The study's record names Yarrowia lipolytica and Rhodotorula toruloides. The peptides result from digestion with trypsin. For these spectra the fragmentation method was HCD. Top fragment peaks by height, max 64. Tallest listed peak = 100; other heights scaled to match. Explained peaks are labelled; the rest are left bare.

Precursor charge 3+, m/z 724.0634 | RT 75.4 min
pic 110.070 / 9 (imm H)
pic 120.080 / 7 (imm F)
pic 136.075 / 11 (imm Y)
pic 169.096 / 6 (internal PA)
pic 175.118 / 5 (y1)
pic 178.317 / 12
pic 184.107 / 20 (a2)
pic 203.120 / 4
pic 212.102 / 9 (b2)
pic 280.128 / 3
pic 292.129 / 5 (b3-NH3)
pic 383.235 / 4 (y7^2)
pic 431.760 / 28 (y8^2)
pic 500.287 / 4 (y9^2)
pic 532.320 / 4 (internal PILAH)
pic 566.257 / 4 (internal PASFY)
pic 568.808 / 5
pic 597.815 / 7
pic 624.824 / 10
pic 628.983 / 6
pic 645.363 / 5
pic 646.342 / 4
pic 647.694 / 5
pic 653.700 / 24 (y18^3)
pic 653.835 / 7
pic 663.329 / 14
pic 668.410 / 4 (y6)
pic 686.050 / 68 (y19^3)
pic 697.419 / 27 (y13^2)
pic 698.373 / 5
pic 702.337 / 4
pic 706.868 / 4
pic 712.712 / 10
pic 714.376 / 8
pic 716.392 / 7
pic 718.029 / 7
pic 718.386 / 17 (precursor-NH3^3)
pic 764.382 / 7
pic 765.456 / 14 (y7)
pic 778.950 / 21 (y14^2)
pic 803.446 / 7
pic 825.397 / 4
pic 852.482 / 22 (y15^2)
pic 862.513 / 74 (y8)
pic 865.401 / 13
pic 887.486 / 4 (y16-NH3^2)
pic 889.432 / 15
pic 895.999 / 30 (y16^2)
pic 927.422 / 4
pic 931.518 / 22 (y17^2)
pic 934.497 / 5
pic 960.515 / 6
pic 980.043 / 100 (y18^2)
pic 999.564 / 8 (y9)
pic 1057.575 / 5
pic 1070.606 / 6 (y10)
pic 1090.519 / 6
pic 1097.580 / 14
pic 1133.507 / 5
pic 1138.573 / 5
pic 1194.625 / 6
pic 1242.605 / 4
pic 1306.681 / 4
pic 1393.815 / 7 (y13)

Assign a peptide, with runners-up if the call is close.
NPPASFYPILAHPPPPSLVR 99%
Probably mixed in: VRTDETYPAGFMDVISIEK/3 at m/z 724.36, with b6 702.337, y7 803.446, b7 865.401, b10 1090.519, y10 1138.573